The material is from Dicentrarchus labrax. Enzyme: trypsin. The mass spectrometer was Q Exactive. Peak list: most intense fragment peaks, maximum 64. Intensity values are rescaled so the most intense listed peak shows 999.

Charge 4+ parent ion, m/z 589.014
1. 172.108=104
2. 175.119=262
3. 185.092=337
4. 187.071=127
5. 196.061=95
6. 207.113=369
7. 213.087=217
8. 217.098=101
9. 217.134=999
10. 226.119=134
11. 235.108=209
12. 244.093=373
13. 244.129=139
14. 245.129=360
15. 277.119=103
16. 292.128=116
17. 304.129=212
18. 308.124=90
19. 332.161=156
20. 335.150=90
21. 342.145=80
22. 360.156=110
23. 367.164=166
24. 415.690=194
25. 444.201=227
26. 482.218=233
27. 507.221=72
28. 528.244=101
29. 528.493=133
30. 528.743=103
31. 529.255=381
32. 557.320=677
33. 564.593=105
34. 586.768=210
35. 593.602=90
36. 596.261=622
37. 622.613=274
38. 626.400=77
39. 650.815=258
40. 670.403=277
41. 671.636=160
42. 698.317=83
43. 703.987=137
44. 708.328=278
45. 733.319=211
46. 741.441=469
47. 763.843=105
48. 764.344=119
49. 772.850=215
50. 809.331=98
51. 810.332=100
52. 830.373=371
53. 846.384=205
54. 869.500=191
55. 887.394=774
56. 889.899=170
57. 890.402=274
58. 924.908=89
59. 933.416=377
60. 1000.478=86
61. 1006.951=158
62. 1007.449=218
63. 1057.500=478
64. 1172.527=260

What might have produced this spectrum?
GADPFSSFEDKDGLGPHNFC[Carbamidomethyl]R
Estimated probability: 99%
Lower-ranked matches: none

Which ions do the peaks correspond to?
- y1+, 175.119
- int. DP-CO, 185.092
- int. AD, 187.071
- int. FS-CO, 207.113
- int. DP, 213.087
- int. FS-H2O, 217.098
- int. PF-CO, 217.134
- int. FS, 235.108
- b3+, 244.093
- int. DK, 244.129
- int. PF, 245.129
- int. FE, 277.119
- int. PFS, 332.161
- y2+, 335.150
- int. DPF, 360.156
- y5++, 367.164
- y6++, 415.690
- y7++, 444.201
- y3+, 482.218
- y18++++, 528.244
- y18++++ M+1, 528.493
- y18++++ M+2, 528.743
- y9++, 529.255
- y14+++, 564.593
- y10++, 586.768
- y15+++, 593.602
- y4+, 596.261
- y16+++, 622.613
- y11++, 650.815
- y17+++, 671.636
- y18+++, 703.987
- y12++, 708.328
- y5+, 733.319
- y13-H2O++, 763.843
- y13-NH3++, 764.344
- y13++, 772.850
- y6+, 830.373
- y14++, 846.384
- y7+, 887.394
- y15++, 889.899
- y15++ M+1, 890.402
- y16-NH3++, 924.908
- y16++, 933.416
- y8+, 1000.478
- y17++, 1006.951
- y17++ M+1, 1007.449
- y9+, 1057.500
- y10+, 1172.527